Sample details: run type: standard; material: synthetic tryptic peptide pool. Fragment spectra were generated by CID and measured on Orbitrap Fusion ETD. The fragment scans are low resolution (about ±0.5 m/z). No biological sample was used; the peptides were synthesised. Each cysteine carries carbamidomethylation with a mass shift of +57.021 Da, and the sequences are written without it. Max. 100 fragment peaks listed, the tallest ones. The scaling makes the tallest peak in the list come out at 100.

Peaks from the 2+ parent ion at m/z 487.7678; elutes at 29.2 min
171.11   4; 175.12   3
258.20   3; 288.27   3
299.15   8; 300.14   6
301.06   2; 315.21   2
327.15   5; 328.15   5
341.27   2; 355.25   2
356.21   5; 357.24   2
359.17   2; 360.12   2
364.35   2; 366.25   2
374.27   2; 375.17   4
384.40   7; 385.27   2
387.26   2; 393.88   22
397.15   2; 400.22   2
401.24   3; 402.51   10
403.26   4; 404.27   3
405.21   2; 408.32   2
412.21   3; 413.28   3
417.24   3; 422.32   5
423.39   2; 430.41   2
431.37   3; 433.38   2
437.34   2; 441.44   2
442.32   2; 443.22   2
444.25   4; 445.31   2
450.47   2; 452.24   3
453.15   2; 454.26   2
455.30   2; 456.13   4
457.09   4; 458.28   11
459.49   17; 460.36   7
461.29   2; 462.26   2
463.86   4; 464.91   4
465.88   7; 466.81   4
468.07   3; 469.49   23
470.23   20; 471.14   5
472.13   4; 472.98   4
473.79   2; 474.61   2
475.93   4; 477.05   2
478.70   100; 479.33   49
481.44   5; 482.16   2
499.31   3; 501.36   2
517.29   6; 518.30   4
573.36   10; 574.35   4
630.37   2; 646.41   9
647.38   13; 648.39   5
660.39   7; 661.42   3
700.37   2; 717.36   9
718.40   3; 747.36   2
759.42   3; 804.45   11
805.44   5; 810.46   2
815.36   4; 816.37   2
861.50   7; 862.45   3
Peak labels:
ion	m/z
y1	175.12
y2	288.27
y3	401.24
y4	458.28
y5	573.36
y6	660.39
y7	717.36
y8	804.45
y9	861.50
b2	171.11
b3	258.20
b6	517.29
y8-H2O 2+	393.88
b6-H2O	499.31
precursor-H2O 2+	478.70
y6 iso1	661.42
y7 iso1	718.40
y8 iso1	805.44
y9 iso1	862.45
Match: LGSGSN(deam)GLLR [98%]
Modified residues: deamidation on N6; Molecular formula: C40H71N13O15; Calculated mass: 973.5193 Da; Error: +1.8 ppm; Neutral mass: 973.521 Da; Stretches of unproven order: none